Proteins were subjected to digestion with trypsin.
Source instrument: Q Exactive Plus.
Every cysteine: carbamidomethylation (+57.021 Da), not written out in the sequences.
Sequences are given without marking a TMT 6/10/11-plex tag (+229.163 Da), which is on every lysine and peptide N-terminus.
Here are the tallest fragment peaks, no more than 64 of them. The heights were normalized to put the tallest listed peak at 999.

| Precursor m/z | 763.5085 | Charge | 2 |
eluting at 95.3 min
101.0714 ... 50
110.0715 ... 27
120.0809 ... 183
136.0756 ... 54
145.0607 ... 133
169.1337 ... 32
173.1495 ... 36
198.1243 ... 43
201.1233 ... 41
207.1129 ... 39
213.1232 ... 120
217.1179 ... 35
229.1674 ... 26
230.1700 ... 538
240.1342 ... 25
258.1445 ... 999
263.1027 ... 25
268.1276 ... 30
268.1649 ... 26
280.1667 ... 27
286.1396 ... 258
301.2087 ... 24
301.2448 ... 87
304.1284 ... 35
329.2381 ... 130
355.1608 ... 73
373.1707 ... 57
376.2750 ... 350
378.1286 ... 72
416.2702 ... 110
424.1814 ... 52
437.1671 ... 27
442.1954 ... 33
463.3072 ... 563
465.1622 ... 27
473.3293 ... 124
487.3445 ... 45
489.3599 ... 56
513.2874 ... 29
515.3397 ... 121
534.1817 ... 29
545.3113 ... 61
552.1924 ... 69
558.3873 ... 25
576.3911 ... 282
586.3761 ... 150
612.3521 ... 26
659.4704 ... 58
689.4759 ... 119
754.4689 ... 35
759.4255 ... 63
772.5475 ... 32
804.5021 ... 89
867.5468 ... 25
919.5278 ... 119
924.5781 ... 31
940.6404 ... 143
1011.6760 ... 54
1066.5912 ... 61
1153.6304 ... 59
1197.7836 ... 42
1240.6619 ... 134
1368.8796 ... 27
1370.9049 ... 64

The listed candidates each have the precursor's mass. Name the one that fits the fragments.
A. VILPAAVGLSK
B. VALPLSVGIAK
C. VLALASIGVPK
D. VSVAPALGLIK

The answer is D. Ion types: b and y; matched: 5 for A, 3 for B, 4 for C and 14 for D.

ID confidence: confident
Peak assignments:
m/z 258.1445: int(SVA)
m/z 230.1700: intact tag
m/z 376.2750: y1
m/z 586.3761: b4
m/z 940.6404: y7
m/z 329.2381: b1
m/z 515.3397: b3
m/z 416.2702: b2
m/z 301.2448: a1
m/z 659.4704: y4
m/z 489.3599: y2
m/z 1011.6760: y8
m/z 487.3445: a3
m/z 1197.7836: y10
m/z 754.4689: b6
m/z 772.5475: y5
m/z 924.5781: b8
m/z 268.1649: int(VAP)
m/z 240.1342: int(APA)
m/z 867.5468: b7